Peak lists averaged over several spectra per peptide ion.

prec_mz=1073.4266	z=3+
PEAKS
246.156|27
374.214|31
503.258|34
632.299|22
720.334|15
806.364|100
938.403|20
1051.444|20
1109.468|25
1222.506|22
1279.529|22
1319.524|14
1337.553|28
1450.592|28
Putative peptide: NASNDGSEGM[Oxidation]LGAGTGM[Oxidation]DANGGNGNMSSEEQAR
Match confidence: probable
PTMs: oxidation on M10 and oxidation on M17; Explained intensity: 79%; Bond coverage: 9 of 32; Residues the ladder does not order: N1-A19, N20-G21, N23-G24, N25-M26, A32-R33
Assignments: y2 246.156; y3 374.214; y4 503.258; y5 632.299; y7 806.364; y9 1051.444; y11 1222.506; y12 1279.529; y13-17 1319.524; y14 1450.592

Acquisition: The sample was taken from Escherichia coli. The fragments were produced by HCD.